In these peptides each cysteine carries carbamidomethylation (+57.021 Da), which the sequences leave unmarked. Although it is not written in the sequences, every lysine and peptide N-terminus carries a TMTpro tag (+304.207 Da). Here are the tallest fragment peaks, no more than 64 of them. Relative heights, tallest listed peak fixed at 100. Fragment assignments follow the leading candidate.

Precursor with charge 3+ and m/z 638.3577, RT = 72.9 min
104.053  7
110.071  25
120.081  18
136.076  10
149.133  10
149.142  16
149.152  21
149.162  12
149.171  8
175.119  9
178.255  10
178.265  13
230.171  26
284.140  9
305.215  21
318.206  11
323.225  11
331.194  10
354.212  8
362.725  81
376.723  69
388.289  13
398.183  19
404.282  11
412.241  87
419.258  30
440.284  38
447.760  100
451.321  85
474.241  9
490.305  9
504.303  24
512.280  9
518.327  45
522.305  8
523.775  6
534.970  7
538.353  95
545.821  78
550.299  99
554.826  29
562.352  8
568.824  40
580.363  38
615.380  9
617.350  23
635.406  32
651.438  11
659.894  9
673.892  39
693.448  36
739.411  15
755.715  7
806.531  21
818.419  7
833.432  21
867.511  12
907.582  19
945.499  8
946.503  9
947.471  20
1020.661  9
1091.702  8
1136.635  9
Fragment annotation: 104.053 (imm. M); 305.215 (intact tag); 398.183 (PWN internal); 419.258 (b1); 451.321 (y1); 522.305 (a2); 538.353 (y2); 550.299 (b2); 651.438 (y3); 833.432 (b4); 867.511 (y5); 947.471 (b5)
Ranking:
* NMPWNVDTLSK, 99%
Share of listed intensity explained: 27%
Backbone bonds with an ion: 8 of 10
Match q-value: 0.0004
Protein match: Hsp90 co-chaperone Cdc37 (Cdc37, Q61081)
Order taken from the database: P3-W4, D7-T8
Probable co-eluting peptide: VNPHAALTLLEK, charge 3, m/z 638.73; its peaks: 518.327 (b2); 580.363 (y2); 615.380 (b3); 693.448 (y3); 806.531 (y4); 907.582 (y5); 1020.661 (y6); 1091.702 (y7)

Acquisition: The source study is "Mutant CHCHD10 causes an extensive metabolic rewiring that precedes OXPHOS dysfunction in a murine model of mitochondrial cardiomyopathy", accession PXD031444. Source species: Mus musculus. Recorded for this sample: material: heart. enzyme=trypsin. Recorded with HCD fragmentation (instrument: Orbitrap Fusion Lumos).